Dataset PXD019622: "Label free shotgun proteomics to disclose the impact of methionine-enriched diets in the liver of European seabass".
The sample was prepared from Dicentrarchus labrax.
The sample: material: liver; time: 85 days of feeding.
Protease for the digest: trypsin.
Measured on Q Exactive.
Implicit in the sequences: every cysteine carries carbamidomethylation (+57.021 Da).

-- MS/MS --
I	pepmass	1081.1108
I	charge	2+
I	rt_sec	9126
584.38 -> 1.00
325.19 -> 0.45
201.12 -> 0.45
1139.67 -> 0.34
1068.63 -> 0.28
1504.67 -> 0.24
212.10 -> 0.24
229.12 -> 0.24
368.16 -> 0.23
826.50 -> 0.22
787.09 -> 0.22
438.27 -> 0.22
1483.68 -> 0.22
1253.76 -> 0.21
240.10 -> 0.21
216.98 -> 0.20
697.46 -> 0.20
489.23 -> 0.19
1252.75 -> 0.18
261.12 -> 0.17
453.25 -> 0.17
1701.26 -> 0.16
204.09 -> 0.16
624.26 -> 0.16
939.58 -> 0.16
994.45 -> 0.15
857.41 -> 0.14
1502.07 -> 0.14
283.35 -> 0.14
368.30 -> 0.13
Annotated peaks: 584.38 y5 | 325.19 PLN internal | 201.12 a2 | 1139.67 y10 | 1068.63 y9 | 212.10 PN internal | 229.12 b2 | 826.50 y7 | 438.27 IPNI internal | 1253.76 y11 isotope | 697.46 y6 | 1252.75 y11 | 453.25 PLNQ internal | 939.58 y8
Match: DILDPLNQLAEIEIPNILK [0.90]
PTMs: none
Mass error: +1.3 ppm
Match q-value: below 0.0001
From protein: Rho GTPase-activating protein 17 (arhgap17b, A0A8C4F0L2)
Location: 119-137
Taxon: Dicentrarchus labrax
Observed mass: 2160.207 Da